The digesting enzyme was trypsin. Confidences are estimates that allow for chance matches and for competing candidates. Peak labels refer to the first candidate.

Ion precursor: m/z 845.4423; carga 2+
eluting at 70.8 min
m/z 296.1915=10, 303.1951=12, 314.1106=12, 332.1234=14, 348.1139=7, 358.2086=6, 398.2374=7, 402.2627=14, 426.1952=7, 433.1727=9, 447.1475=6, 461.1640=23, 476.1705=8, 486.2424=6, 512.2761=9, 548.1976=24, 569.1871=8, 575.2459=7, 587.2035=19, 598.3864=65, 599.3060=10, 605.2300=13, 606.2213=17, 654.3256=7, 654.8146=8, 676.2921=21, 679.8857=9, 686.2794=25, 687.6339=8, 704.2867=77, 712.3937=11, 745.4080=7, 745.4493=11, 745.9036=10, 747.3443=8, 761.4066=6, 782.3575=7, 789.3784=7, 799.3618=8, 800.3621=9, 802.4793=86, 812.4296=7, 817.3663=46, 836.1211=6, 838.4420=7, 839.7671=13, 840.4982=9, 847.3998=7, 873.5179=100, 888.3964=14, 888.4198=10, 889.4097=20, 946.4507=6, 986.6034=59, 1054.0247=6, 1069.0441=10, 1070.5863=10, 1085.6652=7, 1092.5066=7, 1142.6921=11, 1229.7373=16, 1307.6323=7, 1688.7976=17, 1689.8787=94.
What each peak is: b3-H2O 314.1106 | b3 332.1234 | a4 433.1727 | b4 461.1640 | b5 548.1976 | b6-H2O 587.2035 | y6 598.3864 | b6 605.2300 | a7 676.2921 | y14++ 679.8857 | b7-H2O 686.2794 | b7 704.2867 | y15++ 745.4080 | y7 745.4493 | y15++ isotope 745.9036 | a8 789.3784 | b8-H2O 799.3618 | y8 802.4793 | b8 817.3663 | y9 873.5179 | b9 888.4198 | y10 986.6034 | y11 1085.6652 | b11 1092.5066 | y12 1142.6921 | y13 1229.7373 | precursor 1689.8787
ID: EAMESGVLAGFPVVGVK
Probability: 0.99
Modifications: none | Chemical formula: C76H124N18O23S | Calculated mass: 1688.8807 Da | Error: -6.3 ppm | Intensity explained: 70% | Bonds covered: 10 of 16 | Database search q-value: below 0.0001